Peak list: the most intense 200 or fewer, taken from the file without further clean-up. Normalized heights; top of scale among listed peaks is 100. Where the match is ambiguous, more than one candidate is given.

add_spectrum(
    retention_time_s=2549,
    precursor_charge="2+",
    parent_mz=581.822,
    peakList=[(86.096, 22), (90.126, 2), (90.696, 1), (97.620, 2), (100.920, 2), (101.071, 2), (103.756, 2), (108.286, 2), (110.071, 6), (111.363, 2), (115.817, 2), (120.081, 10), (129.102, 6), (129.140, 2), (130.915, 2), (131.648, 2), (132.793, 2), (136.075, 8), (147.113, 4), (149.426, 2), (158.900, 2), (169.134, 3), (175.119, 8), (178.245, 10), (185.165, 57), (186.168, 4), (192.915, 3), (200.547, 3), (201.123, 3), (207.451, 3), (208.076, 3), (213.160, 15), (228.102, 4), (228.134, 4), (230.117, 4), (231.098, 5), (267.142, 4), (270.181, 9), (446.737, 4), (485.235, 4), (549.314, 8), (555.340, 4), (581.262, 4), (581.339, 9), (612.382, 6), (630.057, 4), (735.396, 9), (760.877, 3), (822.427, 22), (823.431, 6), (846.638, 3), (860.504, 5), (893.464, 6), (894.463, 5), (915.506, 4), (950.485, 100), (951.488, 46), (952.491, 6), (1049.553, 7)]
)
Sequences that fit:
1. LVGASWNFIR, 99%
Theoretical neutral mass: 1161.6295 Da
Explained intensity: 70%
Precursor neutral mass: 1161.629 Da
Peak labels:
immonium L/I 86.096
immonium F 120.081
y1 175.119
a2 185.165
a2 isotope 186.168
b2 213.160
int(VGA) 228.134
b3 270.181
y4 549.314
y5 735.396
y6 822.427
y6 isotope 823.431
y7 893.464
y7 isotope 894.463
y8 950.485
y8 isotope 951.488
y8 2nd isotope 952.491
y9 1049.553

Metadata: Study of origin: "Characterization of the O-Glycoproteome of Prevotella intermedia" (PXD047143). Organism(s): Prevotella intermedia ATCC 25611 = DSM 20706. The digest was prepared with trypsin. The spectra were recorded on Orbitrap Fusion Lumos.